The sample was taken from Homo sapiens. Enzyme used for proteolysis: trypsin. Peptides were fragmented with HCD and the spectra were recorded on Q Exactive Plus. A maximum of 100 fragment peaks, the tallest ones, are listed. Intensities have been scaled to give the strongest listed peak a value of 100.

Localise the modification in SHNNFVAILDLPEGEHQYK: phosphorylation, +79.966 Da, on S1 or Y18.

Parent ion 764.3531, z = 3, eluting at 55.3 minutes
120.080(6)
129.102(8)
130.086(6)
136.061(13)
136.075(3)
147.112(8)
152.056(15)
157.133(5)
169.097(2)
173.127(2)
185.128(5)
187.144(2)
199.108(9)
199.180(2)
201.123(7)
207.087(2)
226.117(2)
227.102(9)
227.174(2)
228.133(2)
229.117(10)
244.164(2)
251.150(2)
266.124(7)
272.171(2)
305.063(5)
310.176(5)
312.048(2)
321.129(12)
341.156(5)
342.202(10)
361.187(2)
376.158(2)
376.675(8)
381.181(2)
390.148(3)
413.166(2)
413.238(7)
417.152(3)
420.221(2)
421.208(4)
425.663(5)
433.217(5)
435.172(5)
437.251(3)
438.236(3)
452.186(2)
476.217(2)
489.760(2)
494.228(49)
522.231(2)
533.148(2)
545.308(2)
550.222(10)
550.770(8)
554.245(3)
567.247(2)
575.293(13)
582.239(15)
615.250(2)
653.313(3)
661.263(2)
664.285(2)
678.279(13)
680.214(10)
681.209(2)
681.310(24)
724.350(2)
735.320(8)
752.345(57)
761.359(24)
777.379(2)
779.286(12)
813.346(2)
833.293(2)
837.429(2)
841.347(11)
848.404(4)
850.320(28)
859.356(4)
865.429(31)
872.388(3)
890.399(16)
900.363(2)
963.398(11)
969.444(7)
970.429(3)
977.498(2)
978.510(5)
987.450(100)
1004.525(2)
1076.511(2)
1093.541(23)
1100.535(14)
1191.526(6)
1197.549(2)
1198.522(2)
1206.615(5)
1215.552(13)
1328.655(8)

S1 carries the modification: S(+79.97)HNNFVAILDLPEGEHQYK. S1 accounts for y8^2 at 494.228, b7 at 850.320 and y8 at 987.450, which Y18 cannot do.

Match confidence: 0.99
Matched peaks:
m/z 120.080: Imm-F
m/z 129.102: y1-18
m/z 130.086: y1-17
m/z 136.075: Imm-Y
m/z 147.112: y1
m/z 157.133: internal-AI-28
m/z 185.128: internal-AI
m/z 199.108: internal-PE-28
m/z 199.180: internal-IL-28
m/z 201.123: internal-LD-28
m/z 207.087: b2-98
m/z 227.102: internal-PE
m/z 227.174: internal-IL
m/z 229.117: internal-LD
m/z 266.124: internal-HQ
m/z 305.063: b2
m/z 310.176: y2
m/z 321.129: b3-98
m/z 341.156: b6-98^2
m/z 342.202: internal-ILD
m/z 361.187: internal-NFV
m/z 376.158: internal-NNF
m/z 376.675: b7-98^2
m/z 381.181: y6^2
m/z 390.148: b6^2
m/z 413.166: internal-PEGE
m/z 413.238: internal-AILD
m/z 417.152: b7-17^2
m/z 420.221: y3-18
m/z 421.208: y3-17
m/z 425.663: b7^2
m/z 433.217: b8-98^2
m/z 435.172: b4-98
m/z 438.236: y3
m/z 452.186: internal-GEHQ
m/z 489.760: b9-98^2
m/z 494.228: y8^2
m/z 533.148: b4
m/z 550.222: internal-PEGEH
m/z 550.770: y9^2
m/z 575.293: y4
m/z 582.239: b5-98
m/z 678.279: internal-PEGEHQ
m/z 680.214: b5
m/z 681.310: b6-98
m/z 752.345: b7-98
m/z 761.359: y6
m/z 779.286: b6
m/z 833.293: b7-17
m/z 850.320: b7
m/z 865.429: b8-98
m/z 872.388: y7-18
m/z 890.399: y7
m/z 963.398: b8
m/z 969.444: y8-18
m/z 970.429: y8-17
m/z 978.510: b9-98
m/z 987.450: y8
m/z 1093.541: b10-98
m/z 1100.535: y9
m/z 1191.526: b10
m/z 1197.549: y10-18
m/z 1198.522: y10-17
m/z 1206.615: b11-98
m/z 1215.552: y10
m/z 1328.655: y11